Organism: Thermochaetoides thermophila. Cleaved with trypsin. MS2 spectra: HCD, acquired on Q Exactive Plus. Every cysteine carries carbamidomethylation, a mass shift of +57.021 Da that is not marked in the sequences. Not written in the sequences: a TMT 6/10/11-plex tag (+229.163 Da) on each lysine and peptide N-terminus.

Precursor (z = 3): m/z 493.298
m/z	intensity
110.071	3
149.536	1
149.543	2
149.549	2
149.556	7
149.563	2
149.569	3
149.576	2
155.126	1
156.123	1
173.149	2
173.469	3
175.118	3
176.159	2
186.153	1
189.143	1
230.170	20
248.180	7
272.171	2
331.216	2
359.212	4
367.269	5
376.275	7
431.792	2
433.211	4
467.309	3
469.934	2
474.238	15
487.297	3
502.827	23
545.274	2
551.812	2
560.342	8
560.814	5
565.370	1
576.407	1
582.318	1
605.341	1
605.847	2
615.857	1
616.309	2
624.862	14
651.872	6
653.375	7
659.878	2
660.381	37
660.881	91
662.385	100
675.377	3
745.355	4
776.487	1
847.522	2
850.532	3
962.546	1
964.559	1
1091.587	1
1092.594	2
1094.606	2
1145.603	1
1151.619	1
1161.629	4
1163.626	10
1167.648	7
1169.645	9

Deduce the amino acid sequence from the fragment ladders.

Precursor at m/z 493.298 and 3+, hence neutral mass 1476.872 Da.

b ladder from the N-terminus, baseline proton = 1.007:
b1 359.212: +358.205 = E with the terminal +229.16
b2 474.238: +115.026 = D
b3 545.274: +71.036 = A
b4 616.309: +71.035 = A
b5 745.355: +129.046 = E
Remainder from the last b ion to MH+ minus water: 714.51 = a mass that would fit K(+229.16) + K(+229.16)

Reading, N- to C-terminus: EDAAE[gap 714.51] (unresolved stretches are given as masses).

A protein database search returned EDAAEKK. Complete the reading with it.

714.51: K(tmt)K(tmt), 714.516 by calculation
The whole peptide comes to 1476.876 Da, against 1476.872 measured.

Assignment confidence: high
Matched peaks: 376.275 y1+, 367.269 y2++, 431.792 y3++, 467.309 y4++, 502.827 y5++, 560.342 y6++, 359.212 b1+, 474.238 b2+, 545.274 b3+, 616.309 b4+, 745.355 b5+, 551.812 b6++, 331.216 a1+, 487.297 precursor-H2O+++, 230.170 intact tag